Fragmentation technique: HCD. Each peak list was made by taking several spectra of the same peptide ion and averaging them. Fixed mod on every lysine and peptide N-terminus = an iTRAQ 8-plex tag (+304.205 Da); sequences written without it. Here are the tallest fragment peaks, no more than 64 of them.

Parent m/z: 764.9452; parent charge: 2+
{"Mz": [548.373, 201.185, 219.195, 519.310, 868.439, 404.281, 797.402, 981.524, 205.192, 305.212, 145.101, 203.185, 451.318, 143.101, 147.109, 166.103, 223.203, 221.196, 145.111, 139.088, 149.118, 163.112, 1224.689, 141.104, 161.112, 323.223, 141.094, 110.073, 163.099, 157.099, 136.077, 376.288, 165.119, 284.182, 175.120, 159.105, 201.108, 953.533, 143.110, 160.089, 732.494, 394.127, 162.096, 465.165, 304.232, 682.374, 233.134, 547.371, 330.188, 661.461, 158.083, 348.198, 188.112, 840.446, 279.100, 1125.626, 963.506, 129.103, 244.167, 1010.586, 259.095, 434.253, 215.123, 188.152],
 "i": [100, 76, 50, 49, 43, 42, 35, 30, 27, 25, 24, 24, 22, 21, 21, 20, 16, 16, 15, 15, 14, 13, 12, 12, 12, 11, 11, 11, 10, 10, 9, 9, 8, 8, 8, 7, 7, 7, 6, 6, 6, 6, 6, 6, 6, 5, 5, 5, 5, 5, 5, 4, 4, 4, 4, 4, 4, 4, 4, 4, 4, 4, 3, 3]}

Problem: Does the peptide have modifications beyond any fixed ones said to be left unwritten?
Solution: No modification to report.

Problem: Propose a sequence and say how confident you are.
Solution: VDYDAIPK (confidence 99%)

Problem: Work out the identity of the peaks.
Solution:
imm. Y	136.08
whole tag	305.21
a1	376.29
int. DYD	394.13
b1	404.28
y1	451.32
int. DYDA	465.17
b2	519.31
y2	548.37
y3	661.46
b3	682.37
y4	732.49
b4	797.40
a5	840.45
b5	868.44
a6	953.53
b6-H2O	963.51
b6	981.52
y6	1010.59

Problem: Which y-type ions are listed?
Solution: y1, y2, y3, y4 and y6.

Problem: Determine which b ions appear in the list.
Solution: b1, b2, b3, b4, b5 and b6.

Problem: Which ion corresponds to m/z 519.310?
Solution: The peak at m/z 519.310 is b2: the first 2 residues (VD), charge 1+.